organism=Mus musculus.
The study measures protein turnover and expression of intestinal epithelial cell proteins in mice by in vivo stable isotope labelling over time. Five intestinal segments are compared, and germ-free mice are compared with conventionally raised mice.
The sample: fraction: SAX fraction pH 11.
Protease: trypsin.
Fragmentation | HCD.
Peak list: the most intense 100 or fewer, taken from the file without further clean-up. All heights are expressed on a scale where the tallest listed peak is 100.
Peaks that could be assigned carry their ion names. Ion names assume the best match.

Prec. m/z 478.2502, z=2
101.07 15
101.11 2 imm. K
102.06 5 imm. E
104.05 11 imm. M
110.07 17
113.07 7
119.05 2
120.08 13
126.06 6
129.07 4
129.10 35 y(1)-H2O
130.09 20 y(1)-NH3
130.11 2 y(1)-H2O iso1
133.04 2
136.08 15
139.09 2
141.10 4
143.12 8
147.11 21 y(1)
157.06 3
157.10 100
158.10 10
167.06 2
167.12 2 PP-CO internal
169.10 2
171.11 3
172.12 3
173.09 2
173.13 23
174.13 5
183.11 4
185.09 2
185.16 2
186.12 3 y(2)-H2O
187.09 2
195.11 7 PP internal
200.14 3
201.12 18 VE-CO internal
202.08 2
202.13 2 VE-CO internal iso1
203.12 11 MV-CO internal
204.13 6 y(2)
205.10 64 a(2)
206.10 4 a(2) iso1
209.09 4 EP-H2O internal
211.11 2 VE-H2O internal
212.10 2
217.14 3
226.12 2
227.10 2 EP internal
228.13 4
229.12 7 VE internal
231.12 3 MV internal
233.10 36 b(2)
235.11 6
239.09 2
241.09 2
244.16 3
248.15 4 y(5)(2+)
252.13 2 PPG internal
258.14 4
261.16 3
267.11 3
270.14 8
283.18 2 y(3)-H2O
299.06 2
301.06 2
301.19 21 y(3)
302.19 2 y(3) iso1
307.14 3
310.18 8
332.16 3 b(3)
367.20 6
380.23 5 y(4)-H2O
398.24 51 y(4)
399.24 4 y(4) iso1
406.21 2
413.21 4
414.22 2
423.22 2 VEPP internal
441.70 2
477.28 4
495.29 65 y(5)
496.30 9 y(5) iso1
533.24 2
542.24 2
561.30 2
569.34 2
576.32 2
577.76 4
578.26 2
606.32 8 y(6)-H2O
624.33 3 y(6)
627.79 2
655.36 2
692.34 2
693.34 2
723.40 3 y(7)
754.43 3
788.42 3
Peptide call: TMVEPPPGK [0.99]
Modifications: none; Molecular formula: C42H70N10O13S; Explained intensity: 55%; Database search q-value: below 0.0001; Protein match: Echinoderm microtubule-associated protein-like 4 (Eml4, Q3UMY5); Position in protein: 496-504; Organism: Mus musculus; Neutral mass: 954.486 Da; Order not fixed by the main ion series: T1-M2